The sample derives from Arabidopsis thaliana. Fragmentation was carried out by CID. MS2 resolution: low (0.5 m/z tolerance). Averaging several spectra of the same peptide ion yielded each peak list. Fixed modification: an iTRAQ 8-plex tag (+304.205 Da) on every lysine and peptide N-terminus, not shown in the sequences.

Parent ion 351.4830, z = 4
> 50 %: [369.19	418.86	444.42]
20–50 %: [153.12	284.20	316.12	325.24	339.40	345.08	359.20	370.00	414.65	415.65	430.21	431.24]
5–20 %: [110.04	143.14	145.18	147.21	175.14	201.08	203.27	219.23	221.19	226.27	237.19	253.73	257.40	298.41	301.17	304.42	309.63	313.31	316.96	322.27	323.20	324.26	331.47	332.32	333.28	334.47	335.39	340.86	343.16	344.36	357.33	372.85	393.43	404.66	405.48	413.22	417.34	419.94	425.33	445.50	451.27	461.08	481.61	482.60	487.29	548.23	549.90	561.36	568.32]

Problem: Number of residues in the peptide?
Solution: The peptide has 7 residues.

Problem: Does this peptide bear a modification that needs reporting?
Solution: None.

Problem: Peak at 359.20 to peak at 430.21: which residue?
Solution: Gap: 71.01 | Match: alanine (A) | Residue mass: 71.04

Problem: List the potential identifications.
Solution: KVHAAIR
Estimated confidence: 0.99

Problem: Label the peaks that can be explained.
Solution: 418.86 [b2^2], 369.19 [b1^2], 430.21 [y4], 284.20 [y5^2], 359.20 [y3], 175.14 [y1], 110.04 [imm. H]

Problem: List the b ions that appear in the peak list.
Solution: b1 and b2.

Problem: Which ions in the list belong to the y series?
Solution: y1, y3, y4 and y5.